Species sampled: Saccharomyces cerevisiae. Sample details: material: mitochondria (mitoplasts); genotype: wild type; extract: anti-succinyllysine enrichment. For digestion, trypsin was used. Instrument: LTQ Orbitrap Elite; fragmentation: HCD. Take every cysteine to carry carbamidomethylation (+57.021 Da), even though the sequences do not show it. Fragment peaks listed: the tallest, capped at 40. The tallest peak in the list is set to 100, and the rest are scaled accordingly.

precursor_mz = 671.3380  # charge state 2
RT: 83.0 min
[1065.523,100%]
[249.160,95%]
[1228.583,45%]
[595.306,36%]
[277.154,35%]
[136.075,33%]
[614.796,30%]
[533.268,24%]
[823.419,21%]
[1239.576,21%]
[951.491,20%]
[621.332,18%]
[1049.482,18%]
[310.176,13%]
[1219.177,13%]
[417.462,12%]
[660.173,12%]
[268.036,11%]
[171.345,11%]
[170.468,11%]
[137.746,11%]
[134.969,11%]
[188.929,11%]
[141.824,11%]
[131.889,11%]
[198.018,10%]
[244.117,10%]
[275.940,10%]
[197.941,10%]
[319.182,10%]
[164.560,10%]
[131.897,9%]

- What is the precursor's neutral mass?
  First m/z − 1.00728, then × 2: 1340.661 Da.

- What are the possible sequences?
  IYNQK[Succinyl]GDLYK
P(correct): 99%

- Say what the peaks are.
    1065.52 y8
  249.16 a2
  1228.58 y9
  595.31 y5
  277.15 b2
  136.08 imm. Y
  614.80 y9(2+)
  533.27 y8(2+)
  823.42 y6
  310.18 y2

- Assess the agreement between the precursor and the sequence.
  With a calculated m/z of 671.3379, the error comes to +0.2 ppm.

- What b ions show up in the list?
  b2.